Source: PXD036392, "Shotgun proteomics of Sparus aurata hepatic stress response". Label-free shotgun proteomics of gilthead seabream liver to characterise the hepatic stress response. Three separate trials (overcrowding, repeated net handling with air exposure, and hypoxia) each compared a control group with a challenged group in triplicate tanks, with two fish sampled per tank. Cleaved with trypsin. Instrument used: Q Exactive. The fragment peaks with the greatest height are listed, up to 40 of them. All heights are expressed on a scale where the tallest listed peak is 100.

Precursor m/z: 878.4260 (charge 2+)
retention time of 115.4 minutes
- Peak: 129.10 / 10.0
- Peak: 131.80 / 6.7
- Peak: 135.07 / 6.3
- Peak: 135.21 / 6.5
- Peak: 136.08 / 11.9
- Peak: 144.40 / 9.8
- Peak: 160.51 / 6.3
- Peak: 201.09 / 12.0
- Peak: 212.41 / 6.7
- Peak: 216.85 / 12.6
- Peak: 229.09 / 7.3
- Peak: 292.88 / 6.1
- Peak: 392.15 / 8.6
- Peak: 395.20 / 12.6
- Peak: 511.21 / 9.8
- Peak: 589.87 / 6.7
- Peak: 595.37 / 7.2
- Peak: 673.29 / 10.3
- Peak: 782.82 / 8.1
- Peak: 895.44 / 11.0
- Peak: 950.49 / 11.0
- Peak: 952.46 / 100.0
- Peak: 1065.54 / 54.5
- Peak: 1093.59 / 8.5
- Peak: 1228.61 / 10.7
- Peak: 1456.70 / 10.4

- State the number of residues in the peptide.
  A total of 15 residues.

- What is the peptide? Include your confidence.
  EAVNNYIGSLNWGYR, confident

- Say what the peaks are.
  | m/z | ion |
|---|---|
| 952.46 | y8 |
| 1065.54 | y9 |
| 395.20 | y3 |
| 201.09 | b2 |
| 136.08 | imm(Y) |
| 895.44 | y7 |
| 1228.61 | y10 |
| 1456.70 | y12 |
| 673.29 | b6-H2O |
| 511.21 | b5-NH3 |
| 392.15 | NNY internal |
| 229.09 | NN internal |

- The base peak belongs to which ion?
  The ion y8 gives the peak at m/z 952.46; it corresponds to the last 8 residues (GSLNWGYR), charge 1+.

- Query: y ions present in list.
  y3, y7, y8, y9, y10 and y12.

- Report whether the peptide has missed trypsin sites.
  Missed cleavages: none.

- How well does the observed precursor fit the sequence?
  Expected m/z 878.4261; deviation -0.1 ppm.